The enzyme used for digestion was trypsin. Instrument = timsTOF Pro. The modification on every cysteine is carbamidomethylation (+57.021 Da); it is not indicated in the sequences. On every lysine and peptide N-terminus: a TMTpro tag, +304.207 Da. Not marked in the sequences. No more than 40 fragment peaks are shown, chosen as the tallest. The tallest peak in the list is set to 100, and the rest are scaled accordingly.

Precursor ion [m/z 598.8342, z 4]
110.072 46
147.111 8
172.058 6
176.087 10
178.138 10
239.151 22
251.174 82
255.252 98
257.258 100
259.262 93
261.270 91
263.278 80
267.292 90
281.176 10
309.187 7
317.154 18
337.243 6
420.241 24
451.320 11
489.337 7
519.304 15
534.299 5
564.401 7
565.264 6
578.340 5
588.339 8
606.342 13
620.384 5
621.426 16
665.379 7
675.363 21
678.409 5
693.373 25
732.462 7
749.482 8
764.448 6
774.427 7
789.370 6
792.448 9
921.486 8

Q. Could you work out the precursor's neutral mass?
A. Applying (m/z − 1.00728) × 4 yields 2391.308 Da.

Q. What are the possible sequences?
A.
#1 DVSSVELLMNNHQGIK, near certain, 99%

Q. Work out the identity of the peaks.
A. 451.32 [y1+ +K], 564.40 [y2+ +I], 621.43 [y3+ +G], 749.48 [y4+ +Q], 534.30 [y11+++], 420.24 [b1+ +D], 606.34 [b3+ +VS], 693.37 [b4+ +S], 792.45 [b5+ +V], 921.49 [b6+ +E], 732.46 [y4-NH3+], 675.36 [b4-H2O+], 774.43 [b5-H2O+], 665.38 [a4+], 764.45 [a5+], 110.07 [imm. H]

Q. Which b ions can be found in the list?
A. b1, b3, b4, b5 and b6.